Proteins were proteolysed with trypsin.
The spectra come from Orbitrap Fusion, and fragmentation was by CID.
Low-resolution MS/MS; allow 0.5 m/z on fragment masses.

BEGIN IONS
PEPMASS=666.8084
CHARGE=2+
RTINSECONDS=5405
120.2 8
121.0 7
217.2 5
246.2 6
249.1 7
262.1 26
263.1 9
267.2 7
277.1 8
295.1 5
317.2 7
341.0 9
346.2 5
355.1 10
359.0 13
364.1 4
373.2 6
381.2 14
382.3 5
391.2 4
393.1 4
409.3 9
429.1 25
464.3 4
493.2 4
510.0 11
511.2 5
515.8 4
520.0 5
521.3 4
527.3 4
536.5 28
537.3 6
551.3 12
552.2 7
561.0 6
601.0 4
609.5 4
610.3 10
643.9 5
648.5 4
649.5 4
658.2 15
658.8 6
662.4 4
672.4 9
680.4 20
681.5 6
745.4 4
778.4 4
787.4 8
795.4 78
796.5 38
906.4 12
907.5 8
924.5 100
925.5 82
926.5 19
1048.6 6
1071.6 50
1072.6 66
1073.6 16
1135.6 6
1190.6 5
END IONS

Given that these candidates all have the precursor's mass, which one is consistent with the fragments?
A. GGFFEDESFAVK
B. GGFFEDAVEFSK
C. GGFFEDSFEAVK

A fits best. The number of matched b and y ions is 13 for A, 11 for B and 11 for C.

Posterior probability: 0.99
Fragment assignments: y_2 (246.2); y_3 (317.2); y_4 (464.3); y_5 (551.3); y_6 (680.4); y_6^2 (341.0); y_7 (795.4); y_8 (924.5); y_9 (1071.6); y_9^2 (536.5); b_3 (262.1); b_4 (409.3); y_6-18 (662.4); y_7-17 (778.4); y_8-18 (906.4); b_4-18 (391.2); a_4 (381.2); F immonium (120.2); y_6 iso1 (681.5); y_7 iso1 (796.5); y_8-18 iso1 (907.5)